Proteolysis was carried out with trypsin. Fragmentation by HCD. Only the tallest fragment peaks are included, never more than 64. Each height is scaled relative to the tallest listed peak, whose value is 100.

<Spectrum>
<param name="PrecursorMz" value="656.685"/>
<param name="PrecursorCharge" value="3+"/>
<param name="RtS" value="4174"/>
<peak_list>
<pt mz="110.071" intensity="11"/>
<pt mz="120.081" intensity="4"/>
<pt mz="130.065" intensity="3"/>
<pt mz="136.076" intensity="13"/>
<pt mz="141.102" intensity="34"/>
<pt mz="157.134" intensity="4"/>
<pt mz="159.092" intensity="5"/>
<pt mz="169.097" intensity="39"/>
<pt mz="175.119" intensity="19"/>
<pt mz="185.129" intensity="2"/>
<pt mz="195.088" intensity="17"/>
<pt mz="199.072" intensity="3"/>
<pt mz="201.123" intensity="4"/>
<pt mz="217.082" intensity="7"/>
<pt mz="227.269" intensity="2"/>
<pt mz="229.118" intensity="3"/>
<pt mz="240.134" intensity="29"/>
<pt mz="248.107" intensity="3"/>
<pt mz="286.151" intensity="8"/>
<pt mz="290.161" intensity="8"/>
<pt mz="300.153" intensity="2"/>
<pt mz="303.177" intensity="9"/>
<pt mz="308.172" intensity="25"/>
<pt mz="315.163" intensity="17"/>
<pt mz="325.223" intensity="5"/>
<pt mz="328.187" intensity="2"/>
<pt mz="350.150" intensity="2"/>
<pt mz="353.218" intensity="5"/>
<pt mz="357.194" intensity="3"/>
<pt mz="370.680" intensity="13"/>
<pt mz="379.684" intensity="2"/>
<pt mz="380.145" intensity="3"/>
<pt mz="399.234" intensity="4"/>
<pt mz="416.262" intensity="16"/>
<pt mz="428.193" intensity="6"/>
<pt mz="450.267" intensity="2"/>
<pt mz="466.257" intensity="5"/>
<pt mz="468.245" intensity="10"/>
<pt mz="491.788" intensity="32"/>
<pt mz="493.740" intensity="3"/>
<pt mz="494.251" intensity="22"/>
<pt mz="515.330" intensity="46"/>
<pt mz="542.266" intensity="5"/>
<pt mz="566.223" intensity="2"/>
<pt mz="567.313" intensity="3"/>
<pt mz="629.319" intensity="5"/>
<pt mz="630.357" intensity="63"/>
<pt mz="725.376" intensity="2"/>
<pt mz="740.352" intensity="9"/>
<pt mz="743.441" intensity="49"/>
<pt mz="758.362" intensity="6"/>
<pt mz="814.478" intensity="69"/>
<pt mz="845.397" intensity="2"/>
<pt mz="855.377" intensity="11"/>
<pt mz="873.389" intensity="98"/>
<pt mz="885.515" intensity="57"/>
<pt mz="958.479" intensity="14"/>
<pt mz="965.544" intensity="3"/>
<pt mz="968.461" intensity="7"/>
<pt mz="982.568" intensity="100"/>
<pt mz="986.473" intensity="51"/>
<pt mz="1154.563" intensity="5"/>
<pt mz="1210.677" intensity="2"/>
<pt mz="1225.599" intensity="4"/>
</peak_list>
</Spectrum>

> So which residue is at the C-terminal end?
Arginine [R].

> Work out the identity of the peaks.
175.119	y1
303.177	y2
416.262	y3
515.330	y4
630.357	y5
743.441	y6
814.478	y7
885.515	y8
982.568	y9
491.788	y9^2+
1210.677	y11
195.088	b2
308.172	b3
494.251	b4
758.362	b6
379.684	b6^2+
873.389	b7
986.473	b8
493.740	b8^2+
542.266	b9^2+
1154.563	b10
1225.599	b11
286.151	y2-17
399.234	y3-17
965.544	y9-17
290.161	b3-18
740.352	b6-18
370.680	b6-18^2+
855.377	b7-18
428.193	b7-18^2+
968.461	b8-18
466.257	a4
845.397	a7
958.479	a8
141.102	internal PA-28
157.134	internal AL-28
169.097	internal PA
185.129	internal AL
199.072	internal TD-18
201.123	internal DL-28
217.082	internal TD
229.118	internal DL
240.134	internal PAA
300.153	internal ALD
328.187	internal LDV
350.150	internal WY
353.218	internal LPAA
357.194	internal GIW
380.145	internal YTD
468.245	internal PAALD
566.223	internal WYTD
567.313	internal PAALDV
110.071	Imm-H
136.076	Imm-Y
159.092	Imm-W

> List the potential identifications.
HGIWYTDLPAALDVIQR
Probability: 99%

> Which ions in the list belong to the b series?
b2, b3, b4, b6, b7, b8, b9, b10 and b11.